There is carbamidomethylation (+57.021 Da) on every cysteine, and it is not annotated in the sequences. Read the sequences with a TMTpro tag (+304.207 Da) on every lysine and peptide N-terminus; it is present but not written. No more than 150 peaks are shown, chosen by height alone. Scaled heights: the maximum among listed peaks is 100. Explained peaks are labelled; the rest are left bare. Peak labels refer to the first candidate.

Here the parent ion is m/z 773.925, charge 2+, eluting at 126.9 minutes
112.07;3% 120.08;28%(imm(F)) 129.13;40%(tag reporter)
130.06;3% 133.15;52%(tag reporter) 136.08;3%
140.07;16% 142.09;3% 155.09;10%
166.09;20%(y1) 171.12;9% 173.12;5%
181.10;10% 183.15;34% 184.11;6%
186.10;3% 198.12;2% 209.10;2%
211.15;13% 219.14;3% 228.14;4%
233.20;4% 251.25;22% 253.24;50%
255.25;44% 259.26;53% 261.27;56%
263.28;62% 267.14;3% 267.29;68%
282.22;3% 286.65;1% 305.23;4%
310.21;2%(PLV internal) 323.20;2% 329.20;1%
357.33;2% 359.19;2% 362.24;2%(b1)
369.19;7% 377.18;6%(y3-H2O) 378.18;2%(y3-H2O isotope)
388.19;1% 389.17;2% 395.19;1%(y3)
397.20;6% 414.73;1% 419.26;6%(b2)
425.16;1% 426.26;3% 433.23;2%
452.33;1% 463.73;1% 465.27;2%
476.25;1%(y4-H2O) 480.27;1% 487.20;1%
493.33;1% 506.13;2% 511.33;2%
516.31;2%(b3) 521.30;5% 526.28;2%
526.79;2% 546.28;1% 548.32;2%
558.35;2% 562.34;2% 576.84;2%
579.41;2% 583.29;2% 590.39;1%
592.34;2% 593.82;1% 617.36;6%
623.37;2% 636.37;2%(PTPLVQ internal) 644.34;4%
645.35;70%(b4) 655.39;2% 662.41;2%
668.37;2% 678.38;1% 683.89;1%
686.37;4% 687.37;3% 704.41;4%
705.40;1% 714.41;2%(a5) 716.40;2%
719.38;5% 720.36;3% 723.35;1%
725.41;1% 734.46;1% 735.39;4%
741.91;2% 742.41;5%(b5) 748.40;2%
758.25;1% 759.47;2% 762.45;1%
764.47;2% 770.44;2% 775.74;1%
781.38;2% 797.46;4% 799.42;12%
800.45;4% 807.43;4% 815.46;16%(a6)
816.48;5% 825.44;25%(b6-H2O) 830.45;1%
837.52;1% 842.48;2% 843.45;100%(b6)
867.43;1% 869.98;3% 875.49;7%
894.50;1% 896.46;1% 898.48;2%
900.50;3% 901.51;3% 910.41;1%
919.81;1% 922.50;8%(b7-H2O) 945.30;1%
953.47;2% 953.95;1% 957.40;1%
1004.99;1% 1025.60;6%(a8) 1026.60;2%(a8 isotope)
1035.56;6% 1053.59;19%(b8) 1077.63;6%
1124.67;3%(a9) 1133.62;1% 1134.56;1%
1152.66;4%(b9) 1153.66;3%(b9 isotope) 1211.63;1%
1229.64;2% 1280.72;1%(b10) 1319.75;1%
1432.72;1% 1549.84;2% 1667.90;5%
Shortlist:
1) GGPEPTPLVQTF | 99%
Intensity explained: 37%; Bonds covered: 10 of 11; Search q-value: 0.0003; Protein: Vitamin K-dependent gamma-carboxylase (Ggcx, G3HPZ1); Location: 648-659; Precursor neutral mass: 1545.835 Da; Cleavage: one end was not made by the enzyme

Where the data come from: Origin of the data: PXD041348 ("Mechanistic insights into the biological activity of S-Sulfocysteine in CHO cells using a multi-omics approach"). The sample originates from Cricetulus griseus. The peptides result from digestion with trypsin. Spectra were acquired on timsTOF Pro.